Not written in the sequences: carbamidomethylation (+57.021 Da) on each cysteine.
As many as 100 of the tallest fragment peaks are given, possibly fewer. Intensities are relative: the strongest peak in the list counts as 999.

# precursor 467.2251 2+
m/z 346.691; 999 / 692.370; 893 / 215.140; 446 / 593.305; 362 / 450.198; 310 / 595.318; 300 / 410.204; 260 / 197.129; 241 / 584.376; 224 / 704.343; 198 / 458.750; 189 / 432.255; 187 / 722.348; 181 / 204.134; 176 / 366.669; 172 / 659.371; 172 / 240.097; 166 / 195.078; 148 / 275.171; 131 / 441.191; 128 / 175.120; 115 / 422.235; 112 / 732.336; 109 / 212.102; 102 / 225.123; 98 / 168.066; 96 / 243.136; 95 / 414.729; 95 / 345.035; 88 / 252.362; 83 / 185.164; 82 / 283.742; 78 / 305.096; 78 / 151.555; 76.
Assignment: NPEGNFAGK
Reliability: 99%
Not ruled out: none close
Modifications: none | Chemical formula: C40H60N12O14 | Calculated monoisotopic mass: 932.4352 Da | Precursor mass error: +0.5 ppm | Bonds covered: 6 of 8 | Protein match: UDP-N-acetylenolpyruvoylglucosamine reductase (murB, O66805) | Residues: 214-222 | Protein's organism: Aquifex aeolicus | Order not shown by the fragments: G4-N5, G8-K9
Peak assignments:
b2-NH3 195.078
y2 204.134
b2 212.102
y3 275.171
y8++ 410.204
y4 422.235
y6 593.305
y7-H2O 704.343
y7 722.348

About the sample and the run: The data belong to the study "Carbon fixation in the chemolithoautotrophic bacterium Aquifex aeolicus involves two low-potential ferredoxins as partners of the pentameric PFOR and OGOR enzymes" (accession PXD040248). Sample origin: Aquifex aeolicus. Sample conditions: strain: VF5; material: cells; medium: SME mineral medium with H2/CO2 and thiosulfate; time: late exponential phase; extract: soluble fraction. The digest was prepared with trypsin. Spectra were recorded on Q Exactive using HCD fragmentation.